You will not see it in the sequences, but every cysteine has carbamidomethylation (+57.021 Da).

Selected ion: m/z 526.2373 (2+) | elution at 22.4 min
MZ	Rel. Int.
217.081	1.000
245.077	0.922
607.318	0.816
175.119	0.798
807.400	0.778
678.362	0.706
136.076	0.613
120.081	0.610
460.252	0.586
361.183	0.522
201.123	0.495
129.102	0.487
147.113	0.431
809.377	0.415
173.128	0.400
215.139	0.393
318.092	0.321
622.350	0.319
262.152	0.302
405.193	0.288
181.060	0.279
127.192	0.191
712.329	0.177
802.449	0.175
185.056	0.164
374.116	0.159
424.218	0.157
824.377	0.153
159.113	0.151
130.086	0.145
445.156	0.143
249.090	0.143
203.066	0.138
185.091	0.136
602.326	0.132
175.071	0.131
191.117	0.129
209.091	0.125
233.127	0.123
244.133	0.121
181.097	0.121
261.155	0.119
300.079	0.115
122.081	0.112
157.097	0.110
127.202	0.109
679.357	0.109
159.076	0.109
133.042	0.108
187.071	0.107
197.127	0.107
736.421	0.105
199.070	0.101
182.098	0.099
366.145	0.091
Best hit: DEEAFVADR (almost certain)
Monoisotopic mass: 1050.4618 Da | Explained intensity: 46% | Cleavages seen: 6 of 8 | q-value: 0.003 | Residues the ladder does not order: D1-E2, A7-D8
Identified fragments:
m/z 217.081: a2
m/z 245.077: b2
m/z 607.318: y5
m/z 175.119: y1
m/z 807.400: y7
m/z 678.362: y6
m/z 120.081: imm. F
m/z 460.252: y4
m/z 361.183: y3
m/z 374.116: b3
m/z 445.156: b4
m/z 159.076: int(AD-CO)
m/z 187.071: int(AD)

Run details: The enzyme used for digestion was trypsin. The experiment used HCD for fragmentation.